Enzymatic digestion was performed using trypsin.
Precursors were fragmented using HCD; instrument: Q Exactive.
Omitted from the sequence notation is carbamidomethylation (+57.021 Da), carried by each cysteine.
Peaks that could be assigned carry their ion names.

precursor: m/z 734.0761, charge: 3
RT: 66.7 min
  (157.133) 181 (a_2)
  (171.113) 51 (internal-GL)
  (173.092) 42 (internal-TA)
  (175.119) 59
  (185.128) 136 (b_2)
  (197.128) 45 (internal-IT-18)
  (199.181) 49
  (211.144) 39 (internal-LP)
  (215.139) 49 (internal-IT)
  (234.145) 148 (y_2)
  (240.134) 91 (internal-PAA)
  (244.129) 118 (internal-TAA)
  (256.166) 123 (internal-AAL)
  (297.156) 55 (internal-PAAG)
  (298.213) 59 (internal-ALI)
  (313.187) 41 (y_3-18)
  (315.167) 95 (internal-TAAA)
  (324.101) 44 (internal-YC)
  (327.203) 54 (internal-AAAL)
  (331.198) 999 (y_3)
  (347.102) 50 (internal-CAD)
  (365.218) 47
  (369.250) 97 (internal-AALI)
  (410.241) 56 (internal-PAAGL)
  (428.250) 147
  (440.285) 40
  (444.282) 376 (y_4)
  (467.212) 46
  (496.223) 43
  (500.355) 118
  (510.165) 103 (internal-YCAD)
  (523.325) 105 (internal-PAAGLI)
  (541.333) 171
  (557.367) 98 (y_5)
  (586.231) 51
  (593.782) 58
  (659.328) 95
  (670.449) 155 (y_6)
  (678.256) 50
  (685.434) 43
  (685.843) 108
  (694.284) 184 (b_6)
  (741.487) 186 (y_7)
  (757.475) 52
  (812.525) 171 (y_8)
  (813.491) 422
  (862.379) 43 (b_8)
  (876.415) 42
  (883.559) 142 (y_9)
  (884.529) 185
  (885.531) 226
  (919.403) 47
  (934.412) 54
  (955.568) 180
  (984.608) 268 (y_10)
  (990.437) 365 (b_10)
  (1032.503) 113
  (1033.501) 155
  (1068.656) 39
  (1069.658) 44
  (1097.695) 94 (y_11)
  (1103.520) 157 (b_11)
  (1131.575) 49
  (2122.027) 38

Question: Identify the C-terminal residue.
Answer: Lysine, K.

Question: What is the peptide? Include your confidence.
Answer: ALYCADPAAGLITAAALILPSK [0.99]

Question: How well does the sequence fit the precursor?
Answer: The deviation from the calculated m/z of 734.0731 is +4.2 ppm.